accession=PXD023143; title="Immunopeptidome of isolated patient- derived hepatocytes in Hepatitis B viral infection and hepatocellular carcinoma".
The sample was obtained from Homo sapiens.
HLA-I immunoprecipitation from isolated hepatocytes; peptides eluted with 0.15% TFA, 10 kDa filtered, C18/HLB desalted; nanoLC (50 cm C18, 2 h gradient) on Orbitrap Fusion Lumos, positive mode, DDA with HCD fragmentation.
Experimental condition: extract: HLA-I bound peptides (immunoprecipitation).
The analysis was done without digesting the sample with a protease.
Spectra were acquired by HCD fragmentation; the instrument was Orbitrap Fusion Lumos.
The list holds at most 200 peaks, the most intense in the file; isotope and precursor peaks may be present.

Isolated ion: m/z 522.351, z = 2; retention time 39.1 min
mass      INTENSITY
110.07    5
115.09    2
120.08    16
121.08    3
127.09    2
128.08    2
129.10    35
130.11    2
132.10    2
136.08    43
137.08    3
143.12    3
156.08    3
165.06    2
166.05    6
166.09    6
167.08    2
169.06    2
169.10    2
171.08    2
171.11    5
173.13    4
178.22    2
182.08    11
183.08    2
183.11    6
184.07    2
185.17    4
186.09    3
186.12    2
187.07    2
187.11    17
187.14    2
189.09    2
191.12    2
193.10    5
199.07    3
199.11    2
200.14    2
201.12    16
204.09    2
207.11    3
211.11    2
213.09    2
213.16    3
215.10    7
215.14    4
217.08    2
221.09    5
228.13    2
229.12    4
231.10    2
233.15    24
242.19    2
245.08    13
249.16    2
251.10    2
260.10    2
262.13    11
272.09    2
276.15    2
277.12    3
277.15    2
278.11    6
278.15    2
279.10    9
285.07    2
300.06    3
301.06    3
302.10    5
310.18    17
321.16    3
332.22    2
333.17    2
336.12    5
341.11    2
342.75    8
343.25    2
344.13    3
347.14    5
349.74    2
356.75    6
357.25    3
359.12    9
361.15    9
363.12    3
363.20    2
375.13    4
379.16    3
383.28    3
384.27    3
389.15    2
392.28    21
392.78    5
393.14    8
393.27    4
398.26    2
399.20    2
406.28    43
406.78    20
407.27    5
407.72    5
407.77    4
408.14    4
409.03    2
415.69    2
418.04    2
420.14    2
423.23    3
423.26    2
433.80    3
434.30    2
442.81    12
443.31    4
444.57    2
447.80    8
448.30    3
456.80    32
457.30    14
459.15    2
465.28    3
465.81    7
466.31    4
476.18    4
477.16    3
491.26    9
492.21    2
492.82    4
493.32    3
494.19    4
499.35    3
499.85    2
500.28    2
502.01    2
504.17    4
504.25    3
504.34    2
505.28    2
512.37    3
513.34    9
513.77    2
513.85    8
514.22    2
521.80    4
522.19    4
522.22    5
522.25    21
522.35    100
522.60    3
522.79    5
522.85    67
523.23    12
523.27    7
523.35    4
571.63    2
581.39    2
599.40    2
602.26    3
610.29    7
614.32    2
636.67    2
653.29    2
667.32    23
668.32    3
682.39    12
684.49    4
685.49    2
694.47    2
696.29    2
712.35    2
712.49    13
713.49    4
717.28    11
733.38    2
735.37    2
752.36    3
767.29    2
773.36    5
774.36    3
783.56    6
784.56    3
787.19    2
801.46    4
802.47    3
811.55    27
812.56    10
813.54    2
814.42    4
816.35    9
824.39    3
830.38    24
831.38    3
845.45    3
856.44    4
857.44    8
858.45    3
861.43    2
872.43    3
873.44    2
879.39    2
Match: RKVKSIVTL (confidence 98%)
Molecular formula: C47H90N14O12
Share of listed intensity explained: 35%
Protein's organism: Homo sapiens
Neutral mass: 1042.687 Da
Residues whose order the peaks leave open: R1-V3
Ions assigned:
prec^2+	522.35
prec^2+ isotope	522.85
b7^2+	406.28
b8^2+	456.80
b7	811.55
y2	233.15
b7^2+ isotope	406.78
b8^2+ isotope	457.30
b6	712.49
b7 isotope	812.56
prec-18^2+	513.34
b8-18^2+	447.80
prec-18^2+ isotope	513.85
a7	783.56
b6^2+	356.75
prec^2+ 2nd isotope	523.35
b6 isotope	713.49
a6	684.49
y2-18	215.14
b3	384.27
b4	512.37
b6^2+ isotope	357.25
a7 isotope	784.56
b8-18^2+ isotope	448.30
y1	132.10
y3	332.22
a6 isotope	685.49
b5	599.40
b5-18	581.39
b6-18	694.47